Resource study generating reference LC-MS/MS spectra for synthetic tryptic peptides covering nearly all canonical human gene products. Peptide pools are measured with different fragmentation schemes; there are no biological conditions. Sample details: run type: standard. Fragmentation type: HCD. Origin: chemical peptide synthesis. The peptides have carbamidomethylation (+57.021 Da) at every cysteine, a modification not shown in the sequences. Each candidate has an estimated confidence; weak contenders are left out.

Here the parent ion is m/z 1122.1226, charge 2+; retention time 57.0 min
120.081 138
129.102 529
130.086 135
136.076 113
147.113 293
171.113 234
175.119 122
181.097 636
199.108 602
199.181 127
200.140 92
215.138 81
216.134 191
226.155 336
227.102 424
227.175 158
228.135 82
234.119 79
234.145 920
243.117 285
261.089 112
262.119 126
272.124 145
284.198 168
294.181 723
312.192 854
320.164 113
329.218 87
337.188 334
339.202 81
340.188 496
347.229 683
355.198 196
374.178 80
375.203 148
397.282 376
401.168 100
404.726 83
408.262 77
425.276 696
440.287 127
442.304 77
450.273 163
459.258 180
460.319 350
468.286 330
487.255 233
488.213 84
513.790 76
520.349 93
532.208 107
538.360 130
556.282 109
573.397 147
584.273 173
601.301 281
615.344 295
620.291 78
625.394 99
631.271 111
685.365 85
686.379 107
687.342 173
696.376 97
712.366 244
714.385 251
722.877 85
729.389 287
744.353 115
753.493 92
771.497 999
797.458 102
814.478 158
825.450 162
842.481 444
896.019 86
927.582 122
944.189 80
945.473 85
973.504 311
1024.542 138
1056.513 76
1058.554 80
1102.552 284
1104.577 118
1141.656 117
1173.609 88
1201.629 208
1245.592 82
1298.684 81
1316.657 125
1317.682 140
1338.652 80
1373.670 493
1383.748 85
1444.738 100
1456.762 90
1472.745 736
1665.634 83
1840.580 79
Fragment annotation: y1 +K 147.113; y2 +S 234.145; y3 +L 347.229; y4 +I 460.319; y5 +L 573.397; y7 +PT 771.497; y9 +GV 927.582; b2 +KP 226.155; b3 +E 355.198; b4 +L 468.286; b5 +F 615.344; b6 +N 729.389; b7 +I 842.481; b8 +M 973.504; b9 +E 1102.552; b10 +V 1201.629; b11 +D 1316.657; b12 +G 1373.670; b12^2+ 687.342; b13 +V 1472.745; y1-H2O 129.102; y1-NH3 130.086; y2-H2O 216.134; y3-H2O 329.218; y4-H2O 442.304; y7-H2O 753.493; y13-H2O 1383.748; b3-H2O 337.188; b4-H2O 450.273; b6-NH3 712.366; b7-NH3 825.450; a4 440.287; a7 814.478; int. PT-CO 171.113; int. PT-H2O 181.097; int. PT 199.108; int. LI-CO 199.181; int. NI-CO 200.140; int. TL 215.138; int. PE 227.102; int. LI 227.175; int. NI 228.135; int. ME 261.089; int. FN 262.119; int. VDG 272.124; int. PTL-H2O 294.181; int. PTL 312.192; int. PEL 340.188; int. LFN 375.203; int. EVDG 401.168; int. PTLI 425.276; int. PELF 487.255; int. NIME 488.213; int. PTLIL 538.360; int. PELFN 601.301; int. PTLILS 625.394; int. PELFNI 714.385; immonium F 120.081
Best hit: KPELFNIMEVDGVPTLILSK
Est. probability: 99%
Alternatives: none
Modified residues: none
Formula: C103H171N23O30S
Explained intensity: 79%
Cleavages seen: 17 of 19
Residues whose order the peaks leave open: K1-P2, P14-T15